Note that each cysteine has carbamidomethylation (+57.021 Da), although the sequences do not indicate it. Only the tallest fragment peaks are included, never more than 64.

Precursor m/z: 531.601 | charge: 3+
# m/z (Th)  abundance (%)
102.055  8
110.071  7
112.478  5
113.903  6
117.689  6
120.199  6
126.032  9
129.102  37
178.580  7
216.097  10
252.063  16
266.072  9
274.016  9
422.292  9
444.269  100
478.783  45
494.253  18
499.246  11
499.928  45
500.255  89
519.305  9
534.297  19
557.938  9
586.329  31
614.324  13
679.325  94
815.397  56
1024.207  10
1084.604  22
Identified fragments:
679.325,y6
614.324,b6
815.397,b9 +SGG
129.102,y1-18
586.329,a6
102.055,imm. E
Assignment: TSRPATSGGVSQSTEK
Reliability: 60%
Also possible: -
Neutral mass: 1591.781 Da

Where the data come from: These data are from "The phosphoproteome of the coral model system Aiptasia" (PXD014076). Sample origin: Exaiptasia diaphana. The sample: material: whole anemones; extract: TiO2 phosphopeptide enrichment after high pH fractionation. The protein sample was treated with trypsin for digestion. The peak lists were processed by MaxQuant, which moves fragments of known charge to their 1+ m/z.